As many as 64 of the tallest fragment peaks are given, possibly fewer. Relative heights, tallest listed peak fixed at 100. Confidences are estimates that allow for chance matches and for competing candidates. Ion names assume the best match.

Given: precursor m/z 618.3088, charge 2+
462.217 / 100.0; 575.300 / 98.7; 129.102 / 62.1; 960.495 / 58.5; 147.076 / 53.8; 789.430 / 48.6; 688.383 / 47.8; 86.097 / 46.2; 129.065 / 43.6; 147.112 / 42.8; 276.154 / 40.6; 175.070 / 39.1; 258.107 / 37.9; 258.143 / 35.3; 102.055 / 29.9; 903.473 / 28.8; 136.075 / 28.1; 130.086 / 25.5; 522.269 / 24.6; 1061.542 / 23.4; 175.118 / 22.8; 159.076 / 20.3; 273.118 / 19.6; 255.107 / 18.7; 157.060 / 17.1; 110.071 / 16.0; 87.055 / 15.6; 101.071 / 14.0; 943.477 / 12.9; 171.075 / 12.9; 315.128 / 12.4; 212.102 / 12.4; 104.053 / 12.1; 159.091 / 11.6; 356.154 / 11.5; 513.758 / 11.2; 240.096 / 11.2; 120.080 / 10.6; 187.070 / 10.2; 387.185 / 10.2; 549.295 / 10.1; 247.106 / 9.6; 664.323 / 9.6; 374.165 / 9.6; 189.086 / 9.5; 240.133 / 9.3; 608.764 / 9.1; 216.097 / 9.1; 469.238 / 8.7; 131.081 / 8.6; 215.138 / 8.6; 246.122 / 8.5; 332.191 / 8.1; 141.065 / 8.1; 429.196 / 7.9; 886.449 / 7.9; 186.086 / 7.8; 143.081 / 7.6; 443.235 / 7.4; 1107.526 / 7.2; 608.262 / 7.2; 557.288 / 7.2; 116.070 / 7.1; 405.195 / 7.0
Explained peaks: immonium L/I at 86.097; immonium N at 87.055; immonium E at 102.055; y(1)-H2O at 129.102; y(1)-NH3 at 130.086; internal TG-CO at 131.081; internal TG-H2O at 141.065; a(2) at 147.076; y(1) at 147.112; b(2)-H2O at 157.060; internal TG at 159.076; internal ST-H2O at 171.075; b(2) at 175.070; internal GE at 187.070; internal ST at 189.086; internal TI at 215.138; internal NT at 216.097; internal TGN-H2O at 255.107; b(3)-H2O at 258.107; y(2)-H2O at 258.143; internal TGN at 273.118; y(2) at 276.154; b(4)-H2O at 315.128; internal TGNT at 374.165; y(3)-H2O at 387.185; y(3) at 405.195; internal LGEE at 429.196; y(8)-H2O^2+ at 443.235; y(4) at 462.217; y(10)-H2O^2+ at 522.269; y(5)-H2O at 557.288; y(5) at 575.300; y(6) at 688.383; y(7) at 789.430; y(8)-NH3 at 886.449; y(8) at 903.473; y(9) at 960.495; y(10) at 1061.542
What it could be:
#1 SSTGNTILGEEK: confident, 99%
Modifications: none
Chemical formula: C50H86N14O22
Precursor mass error: -0.9 ppm
Share of listed intensity explained: 77%
Cleavages seen: 10 of 11
Residues whose order the peaks leave open: none

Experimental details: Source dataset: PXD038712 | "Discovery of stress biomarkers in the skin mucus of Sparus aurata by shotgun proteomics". The origin of the sample is Sparus aurata. Conditions of this sample: material: skin mucus; treatment: hypoxia. Digestion enzyme: trypsin. MS instrument: Q Exactive.